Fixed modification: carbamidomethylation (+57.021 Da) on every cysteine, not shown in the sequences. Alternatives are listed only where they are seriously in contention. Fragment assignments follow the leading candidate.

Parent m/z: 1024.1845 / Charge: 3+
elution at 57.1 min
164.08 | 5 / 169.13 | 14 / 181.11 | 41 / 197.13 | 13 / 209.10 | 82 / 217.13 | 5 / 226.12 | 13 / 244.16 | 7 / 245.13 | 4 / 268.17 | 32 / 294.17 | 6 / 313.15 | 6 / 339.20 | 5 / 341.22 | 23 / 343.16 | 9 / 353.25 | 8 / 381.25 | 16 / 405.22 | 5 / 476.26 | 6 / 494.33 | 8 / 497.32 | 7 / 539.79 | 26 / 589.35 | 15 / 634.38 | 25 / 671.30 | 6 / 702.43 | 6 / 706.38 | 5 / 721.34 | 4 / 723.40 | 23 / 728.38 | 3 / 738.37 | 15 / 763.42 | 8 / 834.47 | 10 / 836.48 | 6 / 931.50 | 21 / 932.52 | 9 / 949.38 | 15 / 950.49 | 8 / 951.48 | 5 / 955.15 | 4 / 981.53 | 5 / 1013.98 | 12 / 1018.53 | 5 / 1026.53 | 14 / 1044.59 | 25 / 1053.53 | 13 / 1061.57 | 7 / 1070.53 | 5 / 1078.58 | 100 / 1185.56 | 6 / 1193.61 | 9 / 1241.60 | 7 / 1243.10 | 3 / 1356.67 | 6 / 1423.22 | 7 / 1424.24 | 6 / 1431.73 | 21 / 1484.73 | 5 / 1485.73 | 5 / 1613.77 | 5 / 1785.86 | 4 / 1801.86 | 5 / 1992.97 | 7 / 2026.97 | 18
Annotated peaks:
| m/z | ion |
|---|---|
| 244.16 | y2 +PK |
| 341.22 | y3 +P |
| 497.32 | y4 +R |
| 634.38 | y5 +H |
| 763.42 | y6 +E |
| 834.47 | y7 +A |
| 981.53 | y8 +F |
| 1078.58 | y9 +P |
| 539.79 | y9²⁺ |
| 1193.61 | y10 +D |
| 1356.67 | y11 +Y |
| 1484.73 | y12 +Q |
| 1613.77 | y13 +E |
| 1801.86 | y15 +ST |
| 2026.97 | y17 +PQ |
| 1013.98 | y17²⁺ |
| 1070.53 | y18²⁺ +I |
| 1241.60 | y21²⁺ +LND |
| 1431.73 | y25²⁺ |
| 209.10 | b2 +HA |
| 405.22 | b4 +PV |
| 476.26 | b5 +A |
| 589.35 | b6 +L |
| 702.43 | b7 +L |
| 931.50 | b9 +ND |
| 1044.59 | b10 +I |
| 1992.97 | b18 |
| 1423.22 | y25-NH3²⁺ |
| 181.11 | a2 |
| 169.13 | int PV-CO |
| 197.13 | int PV |
| 217.13 | int PF-CO |
| 226.12 | int PQ |
| 245.13 | int PF |
| 268.17 | int APV |
| 294.17 | int HR |
| 313.15 | int PQS |
| 339.20 | int IPQ |
| 343.16 | int LND |
| 381.25 | int PVAL |
| 494.33 | int PVALL |
| 671.30 | int PQSTEQ |
| 738.37 | int PFAEHR |
| 1485.73 | y12 isotope |
Proposed peptide: HAPVALLNDIPQSTEQYDPFAEHRPPK - confident
Mods: none; Chemical formula: C138H208N38O42; Precursor mass error: +0.3 ppm; Intensity explained: 81%; Cleavages seen: 20 of 26; Protein: Splicing factor 3B subunit 1 (SF3B1, O75533); Location: 85-111; Organism: Homo sapiens; Measured neutral mass: 3069.532 Da; Residues the ladder does not order: H1-A2, P3-V4, N8-D9, P11-Q12, S13-T14, P26-K27

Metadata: Sample source (organism): Homo sapiens. The sample: strain: HEK-293; material: cells; method: Q Exactive shotgun LC-MS/MS. Ions fragmented via HCD.